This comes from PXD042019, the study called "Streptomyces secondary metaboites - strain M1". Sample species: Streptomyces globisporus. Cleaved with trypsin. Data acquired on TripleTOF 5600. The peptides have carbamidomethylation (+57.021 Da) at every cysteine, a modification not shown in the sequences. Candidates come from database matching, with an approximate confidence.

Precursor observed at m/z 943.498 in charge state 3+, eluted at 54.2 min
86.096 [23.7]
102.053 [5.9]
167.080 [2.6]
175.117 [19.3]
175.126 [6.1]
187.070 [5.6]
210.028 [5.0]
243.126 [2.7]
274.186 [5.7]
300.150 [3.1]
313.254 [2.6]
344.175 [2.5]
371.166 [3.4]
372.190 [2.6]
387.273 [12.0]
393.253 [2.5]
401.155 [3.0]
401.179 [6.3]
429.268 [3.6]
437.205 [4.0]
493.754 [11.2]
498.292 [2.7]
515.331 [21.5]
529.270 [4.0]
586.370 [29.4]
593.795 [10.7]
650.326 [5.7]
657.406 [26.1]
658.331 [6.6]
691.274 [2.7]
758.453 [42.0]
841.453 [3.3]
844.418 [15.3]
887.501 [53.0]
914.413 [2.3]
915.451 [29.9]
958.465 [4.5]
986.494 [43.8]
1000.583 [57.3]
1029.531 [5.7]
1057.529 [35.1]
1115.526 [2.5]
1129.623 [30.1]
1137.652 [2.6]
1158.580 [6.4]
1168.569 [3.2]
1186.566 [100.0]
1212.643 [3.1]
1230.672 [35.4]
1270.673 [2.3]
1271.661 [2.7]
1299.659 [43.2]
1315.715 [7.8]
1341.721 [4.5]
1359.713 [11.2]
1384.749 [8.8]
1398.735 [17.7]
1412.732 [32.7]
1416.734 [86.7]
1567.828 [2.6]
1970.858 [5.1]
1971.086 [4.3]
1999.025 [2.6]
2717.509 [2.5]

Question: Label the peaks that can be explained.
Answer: y1 +R at 175.12; y2 +V at 274.19; y3 +L at 387.27; y4 +Q at 515.33; y5 +A at 586.37; y6 +A at 657.41; y7 +T at 758.45; y8 +E at 887.50; y9 +L at 1000.58; y10 +E at 1129.62; y11 +T at 1230.67; y12 +E at 1359.71; y13 +G at 1416.73; b8 at 844.42; b9 +A at 915.45; b10 +A at 986.49; b10++ at 493.75; b11 +A at 1057.53; b11++ at 529.27; b12 +E at 1186.57; b12++ at 593.80; b13 +L at 1299.66; b13++ at 650.33; b14 +L at 1412.73; y11-H2O at 1212.64; y12-H2O at 1341.72; y13-H2O at 1398.74; b12-H2O at 1168.57; a11 at 1029.53; a12 at 1158.58; a13 at 1271.66; a14 at 1384.75; int GE at 187.07; int TAAQ at 372.19; immonium L/I at 86.10

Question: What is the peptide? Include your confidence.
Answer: ALTRTDGEAAAELLGETELETAAQLVR
Assignment confidence: confident
Other candidates: n/a